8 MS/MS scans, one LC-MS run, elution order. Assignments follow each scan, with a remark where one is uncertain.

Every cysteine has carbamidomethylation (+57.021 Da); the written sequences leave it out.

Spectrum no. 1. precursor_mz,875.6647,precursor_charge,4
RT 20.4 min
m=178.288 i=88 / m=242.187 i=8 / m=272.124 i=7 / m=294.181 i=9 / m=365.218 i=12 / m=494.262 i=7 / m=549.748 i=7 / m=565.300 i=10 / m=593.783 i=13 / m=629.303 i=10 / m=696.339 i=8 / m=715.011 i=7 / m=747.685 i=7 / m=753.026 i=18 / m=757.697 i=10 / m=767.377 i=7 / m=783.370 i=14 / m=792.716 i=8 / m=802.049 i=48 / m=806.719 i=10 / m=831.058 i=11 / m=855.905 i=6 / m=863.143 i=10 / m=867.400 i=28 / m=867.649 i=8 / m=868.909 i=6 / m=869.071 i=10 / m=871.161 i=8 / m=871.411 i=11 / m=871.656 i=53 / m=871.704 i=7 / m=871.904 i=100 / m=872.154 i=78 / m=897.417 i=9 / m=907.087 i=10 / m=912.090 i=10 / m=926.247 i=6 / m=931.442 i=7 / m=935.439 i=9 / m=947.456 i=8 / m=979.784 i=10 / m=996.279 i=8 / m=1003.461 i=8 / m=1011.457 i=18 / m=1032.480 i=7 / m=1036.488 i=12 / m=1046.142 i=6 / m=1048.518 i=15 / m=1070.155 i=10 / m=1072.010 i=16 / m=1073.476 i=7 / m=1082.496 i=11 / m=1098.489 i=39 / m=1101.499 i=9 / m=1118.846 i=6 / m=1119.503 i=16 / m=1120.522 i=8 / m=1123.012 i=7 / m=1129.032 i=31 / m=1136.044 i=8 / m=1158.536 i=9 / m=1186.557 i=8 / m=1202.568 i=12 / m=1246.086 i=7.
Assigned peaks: 871.411 = y14^2 | 1246.086 = y22-H2O^2 | 871.161 = precursor-H2O^4
First choice: LGEPQYTDSLHSQGSASSM[+15.9949]WMRHVGGHERSR
Chance of being right: 30%
Alternatives: other - 70%

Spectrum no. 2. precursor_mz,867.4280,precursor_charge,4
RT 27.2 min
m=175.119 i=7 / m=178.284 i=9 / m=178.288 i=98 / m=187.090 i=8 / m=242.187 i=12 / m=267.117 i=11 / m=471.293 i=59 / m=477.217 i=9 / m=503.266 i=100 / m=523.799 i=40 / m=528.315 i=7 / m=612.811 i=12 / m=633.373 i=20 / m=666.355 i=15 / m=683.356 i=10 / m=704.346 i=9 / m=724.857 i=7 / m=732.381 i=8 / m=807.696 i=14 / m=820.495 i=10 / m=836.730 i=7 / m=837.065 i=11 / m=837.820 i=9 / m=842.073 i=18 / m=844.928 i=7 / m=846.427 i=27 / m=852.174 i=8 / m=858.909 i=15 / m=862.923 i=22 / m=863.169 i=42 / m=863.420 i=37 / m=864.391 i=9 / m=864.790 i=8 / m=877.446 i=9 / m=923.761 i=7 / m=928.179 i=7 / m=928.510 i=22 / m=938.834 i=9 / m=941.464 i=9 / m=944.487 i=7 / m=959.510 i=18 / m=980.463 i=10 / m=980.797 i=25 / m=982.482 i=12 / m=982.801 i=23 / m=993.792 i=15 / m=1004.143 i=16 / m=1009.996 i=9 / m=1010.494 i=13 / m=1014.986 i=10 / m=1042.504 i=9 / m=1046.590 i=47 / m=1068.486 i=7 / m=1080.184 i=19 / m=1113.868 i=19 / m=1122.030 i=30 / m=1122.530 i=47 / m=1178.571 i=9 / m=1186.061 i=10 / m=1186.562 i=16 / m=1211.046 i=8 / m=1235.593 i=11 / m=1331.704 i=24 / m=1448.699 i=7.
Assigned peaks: 175.119 = y1 | 732.381 = y6 | 846.427 = y7 | 959.510 = y8 | 941.464 = y17^2 | 1009.996 = y18^2 | 923.761 = y24^3 | 980.463 = y26^3 | 1004.143 = y27^3 | 528.315 = b5 | 944.487 = b9 | 1448.699 = b13 | 724.857 = b13^2 | 1122.030 = b21^2 | 1186.061 = b22^2 | 836.730 = b23^3 | 862.923 = precursor-H2O^4 | 863.169 = precursor-NH3^4 | 837.065 = b23^3 isotope | 863.420 = precursor-NH3^4 isotope | 980.797 = y26^3 isotope | 1010.494 = y18^2 isotope | 1122.530 = b21^2 isotope | 1186.562 = b22^2 isotope
First choice: KTNLAGLMDGYFHHEASIE[+14.0157]GGQHLNVNVMNR
Chance of being right: 20%
Alternatives: KTNLAGLMDGYFHHE[+14.0157]ASIEGGQHLNVNVMNR - 20%; other - 60%
Positional isomers that this scan does not fully resolve.

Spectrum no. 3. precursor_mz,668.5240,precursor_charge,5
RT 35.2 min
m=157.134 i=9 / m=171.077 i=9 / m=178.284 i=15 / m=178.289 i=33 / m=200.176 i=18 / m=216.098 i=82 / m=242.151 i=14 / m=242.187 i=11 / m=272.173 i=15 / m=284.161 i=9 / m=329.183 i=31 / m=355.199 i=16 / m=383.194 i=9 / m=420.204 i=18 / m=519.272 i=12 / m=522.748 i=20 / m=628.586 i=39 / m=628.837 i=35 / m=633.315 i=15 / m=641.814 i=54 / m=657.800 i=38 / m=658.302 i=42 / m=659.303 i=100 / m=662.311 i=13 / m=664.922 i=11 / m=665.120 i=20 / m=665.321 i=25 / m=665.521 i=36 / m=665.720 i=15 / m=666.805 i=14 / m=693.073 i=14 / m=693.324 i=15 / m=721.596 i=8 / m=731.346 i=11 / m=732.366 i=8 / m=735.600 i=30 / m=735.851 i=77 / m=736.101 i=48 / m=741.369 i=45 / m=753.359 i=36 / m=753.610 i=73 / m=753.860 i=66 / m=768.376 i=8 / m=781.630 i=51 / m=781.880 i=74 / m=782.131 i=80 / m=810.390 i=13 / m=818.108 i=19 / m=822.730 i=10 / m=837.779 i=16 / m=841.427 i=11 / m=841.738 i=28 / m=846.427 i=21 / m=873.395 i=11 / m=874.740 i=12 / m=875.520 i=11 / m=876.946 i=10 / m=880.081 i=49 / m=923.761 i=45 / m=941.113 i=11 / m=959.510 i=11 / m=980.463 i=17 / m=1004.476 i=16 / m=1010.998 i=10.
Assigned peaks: 420.204 = y3 | 519.272 = y4 | 633.315 = y5 | 846.427 = y7 | 959.510 = y8 | 741.369 = y13^2 | 841.427 = y15^2 | 876.946 = y16^2 | 768.376 = y20^3 | 822.730 = y21^3 | 841.738 = y22^3 | 880.081 = y23^3 | 923.761 = y24^3 | 980.463 = y26^3 | 216.098 = b2 | 329.183 = b3 | 732.366 = y13-H2O^2 | 383.194 = b4-NH3 | 664.922 = precursor-H2O^5 | 665.120 = precursor-NH3^5 | 242.151 = LAG internal | 665.321 = precursor-NH3^5 isotope | 665.521 = precursor-NH3^5 2nd isotope | 665.720 = precursor-NH3^5 3rd isotope
First choice: TNLAGLMDGYFHHEASIE[+14.0157]GGQHLNVNVMNR
Chance of being right: 80%
Alternatives: other - 20%

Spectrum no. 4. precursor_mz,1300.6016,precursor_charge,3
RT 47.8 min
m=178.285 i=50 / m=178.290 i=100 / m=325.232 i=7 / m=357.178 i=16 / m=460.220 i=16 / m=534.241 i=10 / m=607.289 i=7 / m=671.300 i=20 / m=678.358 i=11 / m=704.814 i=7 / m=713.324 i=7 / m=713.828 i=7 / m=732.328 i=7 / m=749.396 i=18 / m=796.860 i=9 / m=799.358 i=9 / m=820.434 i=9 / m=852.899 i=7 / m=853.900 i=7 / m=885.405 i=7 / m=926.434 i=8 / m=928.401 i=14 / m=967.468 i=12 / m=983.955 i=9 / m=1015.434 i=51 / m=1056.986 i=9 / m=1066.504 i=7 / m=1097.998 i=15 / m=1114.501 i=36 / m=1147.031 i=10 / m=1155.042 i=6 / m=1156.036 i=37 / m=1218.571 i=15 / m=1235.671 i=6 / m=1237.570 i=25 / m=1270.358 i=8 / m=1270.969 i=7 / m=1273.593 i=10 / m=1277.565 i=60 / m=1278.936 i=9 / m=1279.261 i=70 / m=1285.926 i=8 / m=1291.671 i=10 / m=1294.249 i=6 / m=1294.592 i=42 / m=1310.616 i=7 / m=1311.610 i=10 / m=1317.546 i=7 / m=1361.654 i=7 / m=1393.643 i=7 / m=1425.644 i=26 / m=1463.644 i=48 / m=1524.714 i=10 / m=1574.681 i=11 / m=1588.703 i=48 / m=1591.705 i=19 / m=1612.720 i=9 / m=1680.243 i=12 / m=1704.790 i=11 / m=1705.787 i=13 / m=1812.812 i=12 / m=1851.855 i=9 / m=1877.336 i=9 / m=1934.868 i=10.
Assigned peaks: 534.241 = y4 | 671.300 = y5 | 799.358 = y6 | 928.401 = y7 | 1015.434 = y8 | 1114.501 = y9 | 1277.565 = y10 | 1463.644 = y11 | 732.328 = y11^2 | 1591.705 = y12 | 1704.790 = y13 | 852.899 = y13^2 | 1851.855 = y14 | 926.434 = y14^2 | 1056.986 = y16^2 | 1156.036 = y18^2 | 1237.570 = y19^2 | 357.178 = b3 | 678.358 = b6 | 749.396 = b7 | 820.434 = b8 | 967.468 = b9 | 1310.616 = b12 | 1425.644 = b13 | 713.324 = b13^2 | 1588.703 = b14 | 1097.998 = b19^2 | 1218.571 = b21^2 | 1311.610 = b22^2 | 1574.681 = y12-NH3 | 1147.031 = y18-H2O^2 | 1361.654 = b13-CH4SO | 704.814 = b13-NH3^2 | 1524.714 = b14-CH4SO | 1278.936 = precursor-CH4SO^3 | 1294.249 = precursor-H2O^3 | 1294.592 = precursor-NH3^3 | 460.220 = PTFN internal | 607.289 = PTFNF internal | 713.828 = b13^2 isotope | 1279.261 = precursor-CH4SO^3 isotope | 1705.787 = y13 isotope
First choice: INELAHAAM[+15.9949]TNQDYPTFNFLQWYVSEQHEEEK isolated at M+1
Chance of being right: 90%
Protein match: Bacterial non-heme ferritin (ftnA, P0A9A0) | Residues whose order the peaks leave open: I1-E3, L4-H6, T10-Q12, P15-T16, F17-N18, E29-K32

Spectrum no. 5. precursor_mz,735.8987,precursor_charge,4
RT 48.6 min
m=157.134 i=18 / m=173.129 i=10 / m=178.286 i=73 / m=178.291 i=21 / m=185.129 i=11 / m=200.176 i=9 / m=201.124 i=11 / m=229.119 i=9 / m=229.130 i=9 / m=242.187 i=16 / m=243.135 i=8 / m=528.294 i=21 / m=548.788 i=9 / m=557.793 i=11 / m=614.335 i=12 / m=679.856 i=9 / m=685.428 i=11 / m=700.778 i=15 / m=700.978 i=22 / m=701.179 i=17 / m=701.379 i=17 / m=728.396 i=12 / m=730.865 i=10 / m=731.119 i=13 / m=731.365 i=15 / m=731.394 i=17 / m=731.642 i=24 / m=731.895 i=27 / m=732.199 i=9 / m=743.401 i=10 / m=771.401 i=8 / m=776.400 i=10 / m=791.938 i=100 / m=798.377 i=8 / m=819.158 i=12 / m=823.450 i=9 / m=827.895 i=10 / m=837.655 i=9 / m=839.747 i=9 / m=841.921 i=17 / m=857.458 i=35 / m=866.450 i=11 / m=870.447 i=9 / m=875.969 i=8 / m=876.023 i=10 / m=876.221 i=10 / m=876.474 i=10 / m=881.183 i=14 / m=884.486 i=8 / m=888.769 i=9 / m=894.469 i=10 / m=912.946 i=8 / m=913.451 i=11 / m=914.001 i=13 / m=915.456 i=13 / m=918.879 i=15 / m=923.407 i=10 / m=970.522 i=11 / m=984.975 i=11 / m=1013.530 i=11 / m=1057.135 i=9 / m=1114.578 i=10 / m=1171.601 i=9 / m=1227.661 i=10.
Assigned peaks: nothing assigned
First choice: no confident match

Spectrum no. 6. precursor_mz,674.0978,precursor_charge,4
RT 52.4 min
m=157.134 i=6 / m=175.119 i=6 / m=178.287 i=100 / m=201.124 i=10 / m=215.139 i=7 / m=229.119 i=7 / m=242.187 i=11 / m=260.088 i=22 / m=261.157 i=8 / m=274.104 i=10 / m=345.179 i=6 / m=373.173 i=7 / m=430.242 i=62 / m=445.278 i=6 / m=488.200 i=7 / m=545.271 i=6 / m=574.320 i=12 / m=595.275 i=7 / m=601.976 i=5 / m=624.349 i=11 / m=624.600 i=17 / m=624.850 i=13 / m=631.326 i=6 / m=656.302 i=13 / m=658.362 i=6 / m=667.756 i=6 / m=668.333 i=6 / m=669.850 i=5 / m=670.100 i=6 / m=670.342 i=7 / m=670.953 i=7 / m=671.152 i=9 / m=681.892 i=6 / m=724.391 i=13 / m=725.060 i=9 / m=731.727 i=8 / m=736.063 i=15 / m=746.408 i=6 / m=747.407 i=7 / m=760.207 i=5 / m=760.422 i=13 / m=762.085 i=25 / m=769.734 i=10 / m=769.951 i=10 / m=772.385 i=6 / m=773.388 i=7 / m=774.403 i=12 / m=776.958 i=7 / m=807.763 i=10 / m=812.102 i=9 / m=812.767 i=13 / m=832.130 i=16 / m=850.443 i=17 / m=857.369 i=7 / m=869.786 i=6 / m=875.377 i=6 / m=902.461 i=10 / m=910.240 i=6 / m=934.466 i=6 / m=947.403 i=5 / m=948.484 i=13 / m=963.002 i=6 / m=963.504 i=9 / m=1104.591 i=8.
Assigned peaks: nothing assigned
First choice: not identified

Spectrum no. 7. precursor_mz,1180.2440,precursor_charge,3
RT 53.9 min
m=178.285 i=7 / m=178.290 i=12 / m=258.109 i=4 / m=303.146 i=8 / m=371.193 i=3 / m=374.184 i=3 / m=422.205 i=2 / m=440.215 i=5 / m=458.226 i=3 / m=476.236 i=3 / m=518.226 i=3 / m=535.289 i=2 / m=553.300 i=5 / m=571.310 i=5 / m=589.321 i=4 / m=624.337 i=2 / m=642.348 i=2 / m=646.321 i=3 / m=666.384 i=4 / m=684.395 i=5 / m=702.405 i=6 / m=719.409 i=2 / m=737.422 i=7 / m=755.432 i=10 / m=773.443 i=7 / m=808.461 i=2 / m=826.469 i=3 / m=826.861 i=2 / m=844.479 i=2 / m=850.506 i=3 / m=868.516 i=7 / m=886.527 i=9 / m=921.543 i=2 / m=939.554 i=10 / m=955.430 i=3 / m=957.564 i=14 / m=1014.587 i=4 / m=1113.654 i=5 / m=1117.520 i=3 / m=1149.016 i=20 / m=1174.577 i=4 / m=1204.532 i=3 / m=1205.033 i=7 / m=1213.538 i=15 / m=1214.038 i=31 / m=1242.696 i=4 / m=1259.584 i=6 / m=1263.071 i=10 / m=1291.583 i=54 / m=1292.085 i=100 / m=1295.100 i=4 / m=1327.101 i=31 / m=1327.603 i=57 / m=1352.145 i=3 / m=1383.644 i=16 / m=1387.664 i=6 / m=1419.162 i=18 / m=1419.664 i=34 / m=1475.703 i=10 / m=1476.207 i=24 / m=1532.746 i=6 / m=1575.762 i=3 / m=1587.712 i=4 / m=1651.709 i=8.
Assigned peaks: 303.146 = y2 | 374.184 = y3 | 1651.709 = y14 | 1149.016 = y19^2 | 1213.538 = y20^2 | 1263.071 = y21^2 | 1291.583 = y22^2 | 1327.101 = y23^2 | 1383.644 = y24^2 | 1419.162 = y25^2 | 1475.703 = y26^2 | 1575.762 = y28^2 | 476.236 = b5 | 589.321 = b6 | 702.405 = b7 | 773.443 = b8 | 886.527 = b9 | 957.564 = b10 | 1014.587 = b11 | 1113.654 = b12 | 1242.696 = b13 | 1587.712 = y14-CH4SO | 1204.532 = y20-H2O^2 | 1205.033 = y20-NH3^2 | 1259.584 = y22-CH4SO^2 | 1295.100 = y23-CH4SO^2 | 258.109 = b3-H2O | 371.193 = b4-H2O | 458.226 = b5-H2O | 571.310 = b6-H2O | 684.395 = b7-H2O | 755.432 = b8-H2O | 868.516 = b9-H2O | 939.554 = b10-H2O | 1174.577 = precursor-NH3^3 | 518.226 = EPYQ internal | 646.321 = PYQEK internal | 1214.038 = y20^2 isotope | 1292.085 = y22^2 isotope | 1327.603 = y23^2 isotope | 1419.664 = y25^2 isotope | 1476.207 = y26^2 isotope
First choice: TSSLSILAIAGVEPYQEKPGEEYM[+15.9949]NEAQLAHF
Chance of being right: 75%
Alternatives: TSSLSILAIAGVEPYQEKP[+15.9949]GEEYMNEAQLAHF - 10%
Positional isomers that this scan does not fully resolve.
Protein match: RNA polymerase-binding transcription factor DksA (dksA, P0ABS3)

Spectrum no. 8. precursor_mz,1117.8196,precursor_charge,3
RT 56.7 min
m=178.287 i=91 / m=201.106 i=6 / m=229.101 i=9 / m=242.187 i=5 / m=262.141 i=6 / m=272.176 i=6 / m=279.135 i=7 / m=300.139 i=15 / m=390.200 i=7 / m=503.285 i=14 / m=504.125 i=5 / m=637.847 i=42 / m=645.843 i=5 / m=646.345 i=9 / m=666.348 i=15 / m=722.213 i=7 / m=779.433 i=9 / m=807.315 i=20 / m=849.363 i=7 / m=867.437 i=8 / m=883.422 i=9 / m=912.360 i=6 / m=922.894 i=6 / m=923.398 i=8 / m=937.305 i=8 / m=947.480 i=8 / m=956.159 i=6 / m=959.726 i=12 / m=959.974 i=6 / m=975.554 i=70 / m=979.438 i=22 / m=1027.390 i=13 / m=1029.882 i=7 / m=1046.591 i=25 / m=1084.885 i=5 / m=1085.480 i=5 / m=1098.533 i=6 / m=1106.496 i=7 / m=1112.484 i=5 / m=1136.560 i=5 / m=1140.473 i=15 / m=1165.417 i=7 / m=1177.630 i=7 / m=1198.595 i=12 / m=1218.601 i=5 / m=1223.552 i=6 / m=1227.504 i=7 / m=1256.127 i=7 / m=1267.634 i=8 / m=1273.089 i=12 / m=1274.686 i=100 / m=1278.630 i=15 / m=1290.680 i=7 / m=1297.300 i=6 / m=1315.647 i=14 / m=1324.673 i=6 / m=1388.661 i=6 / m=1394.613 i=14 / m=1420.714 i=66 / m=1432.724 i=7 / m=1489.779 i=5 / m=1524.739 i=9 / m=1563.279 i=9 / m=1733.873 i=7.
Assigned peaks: 262.141 = y2 | 390.200 = y3 | 503.285 = y4 | 666.348 = y5 | 779.433 = y6 | 975.554 = y8 | 1046.591 = y9 | 1177.630 = y10 | 1274.686 = y11 | 637.847 = y11^2 | 1489.779 = y13 | 912.360 = b8 | 1027.390 = b9 | 1140.473 = b10 | 1227.504 = b11 | 1112.484 = a10 | 300.139 = PMA internal
First choice: MAAQDM[+15.9949]TFDLSSDDDSDSQPMAPVLYLQDK isolated at M+1
Chance of being right: 60%
Alternatives: M[+15.9949]AAQDMTFDLSSDDDSDSQPMAPVLYLQDK isolated at M+1 - 25%
Positional isomers that this scan does not fully resolve.
Protein match: RNA polymerase sigma factor RpoH (rpoH, P0AGB5)

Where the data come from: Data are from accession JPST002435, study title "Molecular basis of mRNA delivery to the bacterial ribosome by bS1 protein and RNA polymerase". This one is from Escherichia coli. Conditions of this sample: fraction: peptide SEC fraction 6. For digestion, trypsin was used. Fragmentation was carried out by HCD, with Orbitrap Fusion Lumos as the instrument.